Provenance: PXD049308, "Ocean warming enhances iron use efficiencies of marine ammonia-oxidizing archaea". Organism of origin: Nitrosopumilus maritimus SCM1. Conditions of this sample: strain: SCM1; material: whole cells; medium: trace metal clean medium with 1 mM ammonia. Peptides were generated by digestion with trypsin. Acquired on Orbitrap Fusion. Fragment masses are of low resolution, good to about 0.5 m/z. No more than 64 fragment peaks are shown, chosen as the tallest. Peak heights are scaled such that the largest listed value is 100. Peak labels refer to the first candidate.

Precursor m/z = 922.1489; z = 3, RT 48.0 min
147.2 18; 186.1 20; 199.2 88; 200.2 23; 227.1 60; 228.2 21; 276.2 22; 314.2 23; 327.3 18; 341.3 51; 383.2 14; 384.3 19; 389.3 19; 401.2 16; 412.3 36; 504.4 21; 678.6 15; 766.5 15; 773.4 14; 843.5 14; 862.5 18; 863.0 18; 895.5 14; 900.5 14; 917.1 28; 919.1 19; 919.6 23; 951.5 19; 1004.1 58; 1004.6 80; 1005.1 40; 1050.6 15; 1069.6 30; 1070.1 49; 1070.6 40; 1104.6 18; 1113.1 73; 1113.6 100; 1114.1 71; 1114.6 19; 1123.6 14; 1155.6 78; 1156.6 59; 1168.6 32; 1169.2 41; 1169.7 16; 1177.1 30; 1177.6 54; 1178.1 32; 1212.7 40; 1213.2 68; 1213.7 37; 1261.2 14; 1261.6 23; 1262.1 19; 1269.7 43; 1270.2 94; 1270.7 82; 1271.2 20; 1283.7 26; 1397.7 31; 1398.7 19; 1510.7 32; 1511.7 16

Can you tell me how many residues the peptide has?
24 residues in total.

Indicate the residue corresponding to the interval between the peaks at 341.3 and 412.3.
A residue mass of 71.0, that of alanine (A), matches the observed gap of 71.0.

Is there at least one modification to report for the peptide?
No, none to report.

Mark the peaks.
147.2 (y1); 276.2 (y2); 389.3 (y3); 504.4 (y4); 766.5 (y6); 895.5 (y7); 1155.6 (y9); 1283.7 (y10); 1397.7 (y11); 1510.7 (y12); 862.5 (y14++); 919.1 (y15++); 1004.1 (y17++); 1069.6 (y18++); 1113.1 (y19++); 1177.1 (y20++); 1212.7 (y21++); 1269.7 (y22++); 227.1 (b2); 341.3 (b3); 412.3 (b4); 314.2 (b6++); 199.2 (a2); 384.3 (a4); 900.5 (a9); 1156.6 (y9 13C); 1398.7 (y11 13C); 1511.7 (y12 13C)

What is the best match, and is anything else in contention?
{"LLNAQSMGLLNVINKPYEFDDIEK": 0.99}

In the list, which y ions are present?
y1, y2, y3, y4, y6, y7, y9, y10, y11, y12, y14, y15, y17, y18, y19, y20, y21 and y22.

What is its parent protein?
Response regulator receiver protein (Nmar_1206, A9A5U7), residues 114 to 137; it is shared, with other genes numbering 1.